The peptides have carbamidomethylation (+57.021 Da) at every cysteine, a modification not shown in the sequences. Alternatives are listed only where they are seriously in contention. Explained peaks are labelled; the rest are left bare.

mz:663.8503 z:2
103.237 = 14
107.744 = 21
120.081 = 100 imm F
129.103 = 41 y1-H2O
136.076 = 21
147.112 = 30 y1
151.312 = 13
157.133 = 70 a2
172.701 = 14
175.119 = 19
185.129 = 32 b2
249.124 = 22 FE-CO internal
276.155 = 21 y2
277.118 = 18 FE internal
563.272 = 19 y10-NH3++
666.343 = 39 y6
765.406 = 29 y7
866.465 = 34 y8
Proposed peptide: AIFETVGSFVEK, near certain
Modified residues: none
Calculated monoisotopic mass: 1325.6867 Da
Precursor mass error: -0.5 ppm
Cleavages seen: 6 of 11
Taxon: Aspergillus brasiliensis
Observed mass: 1325.686 Da

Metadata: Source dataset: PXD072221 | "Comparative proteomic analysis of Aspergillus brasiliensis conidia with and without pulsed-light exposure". Taxon: Aspergillus brasiliensis CBS 101740. Sample details: strain: CBS 101740; material: conidia; treatment: pulsed light; dose: 1.24 J/cm2. Cleaved with trypsin. Analysis was carried out on Q Exactive HF.